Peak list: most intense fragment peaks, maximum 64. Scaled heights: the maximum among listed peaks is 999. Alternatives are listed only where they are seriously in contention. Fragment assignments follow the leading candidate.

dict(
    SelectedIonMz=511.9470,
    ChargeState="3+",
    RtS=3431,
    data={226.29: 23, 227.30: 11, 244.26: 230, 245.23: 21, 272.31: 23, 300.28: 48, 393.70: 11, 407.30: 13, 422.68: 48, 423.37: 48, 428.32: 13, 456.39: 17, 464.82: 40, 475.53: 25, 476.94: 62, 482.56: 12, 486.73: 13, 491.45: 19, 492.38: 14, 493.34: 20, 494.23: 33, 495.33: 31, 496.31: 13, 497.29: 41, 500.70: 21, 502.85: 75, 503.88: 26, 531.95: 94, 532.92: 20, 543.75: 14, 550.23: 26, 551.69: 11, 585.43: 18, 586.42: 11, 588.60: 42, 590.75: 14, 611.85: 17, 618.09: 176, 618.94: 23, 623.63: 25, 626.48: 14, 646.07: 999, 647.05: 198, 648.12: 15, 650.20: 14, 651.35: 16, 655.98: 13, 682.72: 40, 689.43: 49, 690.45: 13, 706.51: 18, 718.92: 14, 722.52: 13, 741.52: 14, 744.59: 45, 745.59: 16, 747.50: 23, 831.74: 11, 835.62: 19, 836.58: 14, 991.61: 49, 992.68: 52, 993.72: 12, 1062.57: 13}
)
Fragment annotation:
244.26: y2
618.09: y12^2+
300.28: b2
531.95: b10^2+
588.60: b11^2+
646.07: b12^2+
Top hit: [Carbamidomethyl]-LEGVEGVAHIIDPK, 65% or LE[Carbamidomethyl]GVEGVAHIIDPK, 20%
Observed mass: 1532.819 Da

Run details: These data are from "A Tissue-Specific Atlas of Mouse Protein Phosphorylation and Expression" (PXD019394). Sample from Mus musculus. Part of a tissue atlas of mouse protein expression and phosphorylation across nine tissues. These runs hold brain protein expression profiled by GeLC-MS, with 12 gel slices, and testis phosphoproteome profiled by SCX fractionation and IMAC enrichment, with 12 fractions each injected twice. Conditions of this sample: run type: fraction series; material: brain; extract: whole proteome, in-gel tryptic digest; fraction: 1. enzyme=trypsin. Instrument and fragmentation method: LTQ Orbitrap, CID. Fragment tolerance: 0.5 m/z.